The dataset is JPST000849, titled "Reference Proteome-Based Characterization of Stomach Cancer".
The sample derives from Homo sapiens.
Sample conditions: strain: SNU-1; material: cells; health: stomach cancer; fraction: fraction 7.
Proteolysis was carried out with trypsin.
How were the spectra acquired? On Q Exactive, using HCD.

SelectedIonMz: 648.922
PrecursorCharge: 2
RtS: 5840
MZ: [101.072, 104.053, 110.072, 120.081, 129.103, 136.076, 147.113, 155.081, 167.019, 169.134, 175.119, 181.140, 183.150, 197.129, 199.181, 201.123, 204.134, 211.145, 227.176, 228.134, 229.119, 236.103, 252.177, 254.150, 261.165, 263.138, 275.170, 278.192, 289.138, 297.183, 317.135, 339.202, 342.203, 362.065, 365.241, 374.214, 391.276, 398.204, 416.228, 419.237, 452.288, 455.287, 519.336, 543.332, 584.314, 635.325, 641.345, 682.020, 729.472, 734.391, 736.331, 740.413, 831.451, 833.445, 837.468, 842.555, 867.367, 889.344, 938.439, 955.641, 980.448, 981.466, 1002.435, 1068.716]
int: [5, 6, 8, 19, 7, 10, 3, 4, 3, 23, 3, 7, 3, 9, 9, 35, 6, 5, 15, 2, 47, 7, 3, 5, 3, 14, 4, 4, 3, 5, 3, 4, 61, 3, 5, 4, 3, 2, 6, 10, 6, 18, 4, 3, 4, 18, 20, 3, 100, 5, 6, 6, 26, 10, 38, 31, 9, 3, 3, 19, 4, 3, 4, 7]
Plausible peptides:
- DILLLPLQLPR(+6.02)	99%
Formula: C55[13C]6H107N15O15 | Monoisotopic mass: 1295.8272 Da | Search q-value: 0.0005 | Protein match: Ras and Rab interactor 1 (RIN1, Q13671) | Protein positions: 153-163
Labelled peaks: {"y6+": 729.472, "b3+": 342.203, "b2+": 229.119, "a2+": 201.123, "y7+": 842.555, "y8+": 955.641, "b4+": 455.287, "internal-IL": 227.176, "internal-IL-CO": 199.181, "y9+": 1068.716, "y1+": 181.140, "internal-LPLQ": 452.288, "Imm-Q": 101.072, "internal-LP": 211.145, "y6++": 365.241, "internal-PLQ": 339.202, "y2+": 278.192, "y4+": 519.336, "y2-NH3+": 261.165, "internal-LP-CO": 183.150, "y3+": 391.276}